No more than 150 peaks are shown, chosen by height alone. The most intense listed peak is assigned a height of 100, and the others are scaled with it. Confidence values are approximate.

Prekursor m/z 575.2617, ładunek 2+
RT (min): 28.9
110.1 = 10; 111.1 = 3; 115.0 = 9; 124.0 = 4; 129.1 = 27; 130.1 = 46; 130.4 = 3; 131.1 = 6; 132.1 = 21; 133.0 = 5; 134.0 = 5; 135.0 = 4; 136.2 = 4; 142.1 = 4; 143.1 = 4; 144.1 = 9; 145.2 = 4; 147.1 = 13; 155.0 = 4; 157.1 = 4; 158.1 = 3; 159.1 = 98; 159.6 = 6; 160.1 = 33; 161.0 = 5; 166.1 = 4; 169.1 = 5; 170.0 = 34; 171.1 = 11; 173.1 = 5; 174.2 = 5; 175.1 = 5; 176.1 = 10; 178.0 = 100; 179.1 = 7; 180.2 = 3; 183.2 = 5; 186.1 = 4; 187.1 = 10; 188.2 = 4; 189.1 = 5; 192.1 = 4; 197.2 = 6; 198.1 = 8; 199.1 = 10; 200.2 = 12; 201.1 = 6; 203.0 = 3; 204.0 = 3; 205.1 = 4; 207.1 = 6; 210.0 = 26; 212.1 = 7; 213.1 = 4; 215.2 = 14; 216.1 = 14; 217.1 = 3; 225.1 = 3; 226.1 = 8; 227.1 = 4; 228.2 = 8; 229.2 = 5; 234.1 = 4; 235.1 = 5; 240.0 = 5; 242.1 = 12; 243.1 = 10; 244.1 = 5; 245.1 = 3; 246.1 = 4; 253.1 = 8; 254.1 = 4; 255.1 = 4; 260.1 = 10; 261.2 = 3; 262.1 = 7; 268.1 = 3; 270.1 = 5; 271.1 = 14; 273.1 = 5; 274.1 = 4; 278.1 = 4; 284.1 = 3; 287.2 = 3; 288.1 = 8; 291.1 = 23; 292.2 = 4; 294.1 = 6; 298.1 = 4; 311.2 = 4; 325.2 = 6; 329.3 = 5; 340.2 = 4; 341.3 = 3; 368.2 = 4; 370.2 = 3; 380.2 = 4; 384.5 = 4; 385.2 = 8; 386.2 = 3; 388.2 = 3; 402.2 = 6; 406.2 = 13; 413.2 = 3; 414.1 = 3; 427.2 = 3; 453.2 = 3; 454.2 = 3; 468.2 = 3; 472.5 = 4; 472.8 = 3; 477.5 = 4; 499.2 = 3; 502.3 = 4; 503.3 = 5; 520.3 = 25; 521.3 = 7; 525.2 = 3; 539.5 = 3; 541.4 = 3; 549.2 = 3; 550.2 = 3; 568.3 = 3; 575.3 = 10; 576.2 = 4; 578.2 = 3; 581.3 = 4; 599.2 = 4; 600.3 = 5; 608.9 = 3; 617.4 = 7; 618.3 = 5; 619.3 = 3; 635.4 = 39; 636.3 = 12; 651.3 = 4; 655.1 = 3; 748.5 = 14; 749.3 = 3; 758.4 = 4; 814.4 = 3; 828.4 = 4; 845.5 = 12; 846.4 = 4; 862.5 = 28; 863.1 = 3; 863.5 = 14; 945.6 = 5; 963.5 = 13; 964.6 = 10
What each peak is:
147.1,y1 +K
234.1,y2 +S
291.1,y3 +G
406.2,y4 +D
520.3,y5 +N
635.4,y6 +D
748.5,y7 +I
862.5,y8 +N
963.5,y9 +T
288.1,b2 +WT
402.2,b3 +N
129.1,y1-H2O
130.1,y1-NH3
216.1,y2-H2O
388.2,y4-H2O
502.3,y5-H2O
385.2,b3-NH3
260.1,a2
521.3,y5 M+1
636.3,y6 M+1
749.3,y7 M+1
964.6,y9 M+1
Ranking:
* WTNIDNDGSK: confident
Elemental formula: C48H72N14O19
Cleavage: one end was not made by the enzyme
Order taken from the database: none

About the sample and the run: Protease: trypsin. MS2 fragmentation method: HCD. Fragment m/z values are accurate only to about 0.5.